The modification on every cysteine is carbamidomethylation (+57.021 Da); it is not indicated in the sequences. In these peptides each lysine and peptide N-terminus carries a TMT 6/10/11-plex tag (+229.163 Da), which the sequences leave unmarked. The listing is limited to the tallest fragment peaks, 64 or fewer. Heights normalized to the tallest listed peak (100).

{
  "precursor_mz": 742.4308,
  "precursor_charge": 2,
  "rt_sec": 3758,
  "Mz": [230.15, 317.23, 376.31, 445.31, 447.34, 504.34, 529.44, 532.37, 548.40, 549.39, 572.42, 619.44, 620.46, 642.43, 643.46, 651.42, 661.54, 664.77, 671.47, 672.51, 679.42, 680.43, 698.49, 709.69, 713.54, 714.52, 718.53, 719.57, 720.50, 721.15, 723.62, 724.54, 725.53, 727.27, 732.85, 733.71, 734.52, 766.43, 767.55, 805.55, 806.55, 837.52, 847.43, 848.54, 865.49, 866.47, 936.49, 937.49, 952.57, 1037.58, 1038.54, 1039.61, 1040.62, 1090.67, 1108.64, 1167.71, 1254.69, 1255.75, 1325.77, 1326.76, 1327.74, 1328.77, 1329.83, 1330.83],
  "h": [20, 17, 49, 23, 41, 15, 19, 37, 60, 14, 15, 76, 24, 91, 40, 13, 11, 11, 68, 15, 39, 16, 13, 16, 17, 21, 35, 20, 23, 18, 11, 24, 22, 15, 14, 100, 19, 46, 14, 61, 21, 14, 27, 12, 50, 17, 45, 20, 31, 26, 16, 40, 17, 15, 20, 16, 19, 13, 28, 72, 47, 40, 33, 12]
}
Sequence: SQSFSVATAK
Confidence: 0.99
Competing matches: none found
Mods: only the fixed ones
Calculated monoisotopic mass: 1482.8448 Da
Precursor error: +1.5 ppm
Residues whose order the peaks leave open: none
Identified fragments:
- y1 +K, 376.31
- y2 +A, 447.34
- y3 +T, 548.40
- y4 +A, 619.44
- y5 +V, 718.53
- y6 +S, 805.55
- y7 +F, 952.57
- y8 +S, 1039.61
- y9 +Q, 1167.71
- b1 +S, 317.23
- b2 +Q, 445.31
- b3 +S, 532.37
- b4 +F, 679.42
- b5 +S, 766.43
- b6 +V, 865.49
- b7 +A, 936.49
- b8 +T, 1037.58
- b9 +A, 1108.64
- b6-H2O, 847.43
- b9-H2O, 1090.67
- a3, 504.34
- a4, 651.42
- a6, 837.52
- precursor-H2O++, 733.71
- y3 isotope, 549.39
- y4 isotope, 620.46
- b4 isotope, 680.43
- y5 isotope, 719.57
- b5 isotope, 767.55
- y6 isotope, 806.55
- b6-H2O isotope, 848.54
- b6 isotope, 866.47
- b7 isotope, 937.49
- b8 isotope, 1038.54
- y8 isotope, 1040.62

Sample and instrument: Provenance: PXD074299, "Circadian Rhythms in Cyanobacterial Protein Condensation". The sample comes from Synechococcus elongatus PCC 7942 = FACHB-805. Pellet and supernatant proteins chloroform-methanol extracted, trypsin digested, TMT labelled and fractionated; nano C18 Reprosil column, 180 min ACN gradient, Orbitrap Fusion Lumos DDA top20 HCD. Sample conditions: strain: PCC 7942; time: dusk; extract: insoluble pellet fraction. For digestion, trypsin was used. The instrument in this experiment was Orbitrap Fusion Lumos; ions were fragmented by CID. Fragments were measured at unit resolution, so match them within 0.5 m/z.